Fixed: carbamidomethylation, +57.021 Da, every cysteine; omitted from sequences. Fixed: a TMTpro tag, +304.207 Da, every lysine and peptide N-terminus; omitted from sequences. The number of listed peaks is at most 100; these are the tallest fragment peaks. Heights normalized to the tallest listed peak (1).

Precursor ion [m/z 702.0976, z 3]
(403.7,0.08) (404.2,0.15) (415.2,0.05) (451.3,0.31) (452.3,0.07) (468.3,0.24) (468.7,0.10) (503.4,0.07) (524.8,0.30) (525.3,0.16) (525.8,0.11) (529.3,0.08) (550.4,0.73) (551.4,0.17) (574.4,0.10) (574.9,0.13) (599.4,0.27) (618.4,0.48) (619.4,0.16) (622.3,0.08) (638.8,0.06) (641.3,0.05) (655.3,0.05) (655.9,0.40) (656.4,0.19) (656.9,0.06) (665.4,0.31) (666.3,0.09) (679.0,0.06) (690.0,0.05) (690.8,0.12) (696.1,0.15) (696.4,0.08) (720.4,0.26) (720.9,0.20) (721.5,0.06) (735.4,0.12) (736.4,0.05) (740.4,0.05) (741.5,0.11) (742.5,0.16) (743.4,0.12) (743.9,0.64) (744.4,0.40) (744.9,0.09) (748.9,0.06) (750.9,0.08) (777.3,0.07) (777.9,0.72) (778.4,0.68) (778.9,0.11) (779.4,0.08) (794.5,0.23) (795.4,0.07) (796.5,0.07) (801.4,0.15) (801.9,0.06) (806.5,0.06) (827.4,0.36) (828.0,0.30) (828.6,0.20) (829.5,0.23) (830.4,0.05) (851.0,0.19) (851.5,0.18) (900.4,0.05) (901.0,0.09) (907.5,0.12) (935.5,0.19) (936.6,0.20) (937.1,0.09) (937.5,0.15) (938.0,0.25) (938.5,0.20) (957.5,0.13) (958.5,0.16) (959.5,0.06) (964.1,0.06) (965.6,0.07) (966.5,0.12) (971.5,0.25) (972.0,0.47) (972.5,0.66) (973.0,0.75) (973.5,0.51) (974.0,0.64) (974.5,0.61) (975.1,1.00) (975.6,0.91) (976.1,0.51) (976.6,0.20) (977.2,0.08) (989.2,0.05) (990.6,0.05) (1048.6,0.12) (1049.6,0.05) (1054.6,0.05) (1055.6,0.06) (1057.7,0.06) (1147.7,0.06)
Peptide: VVDKFLEDVK - 99%
Modified residues: only the fixed ones
Molecular formula: C79[13C]21H165N15[15N]6O26
Intensity explained: 29%
Assigned peaks: 404.2 [b1+]; 451.3 [y1+]; 452.3 [y1+ isotope]; 503.4 [b2+]; 550.4 [y2+]; 551.4 [y2+ isotope]; 599.4 [b5++]; 618.4 [b3+]; 619.4 [b3+ isotope]; 655.9 [b6++]; 665.4 [y3+]; 666.3 [y3+ isotope]; 696.4 [p-H2O+++]; 720.4 [b7++]; 743.9 [y7++]; 777.9 [b8++]; 794.5 [y4+]; 795.4 [y4+ isotope]; 801.4 [y8++]; 827.4 [b9++]; 851.0 [y9++]; 907.5 [y5+]; 1054.6 [y6+]

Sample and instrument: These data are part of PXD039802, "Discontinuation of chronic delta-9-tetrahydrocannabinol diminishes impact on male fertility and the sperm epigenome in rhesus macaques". The sample comes from Macaca mulatta. Sample details: run type: fraction series; material: seminal fluid; mixed conditions: pre-THC, moderate THC, heavy THC and post-discontinuation samples plus pooled reference. Proteins were subjected to digestion with trypsin. The instrument used was Orbitrap Fusion. Fragment tolerance: 0.5 m/z.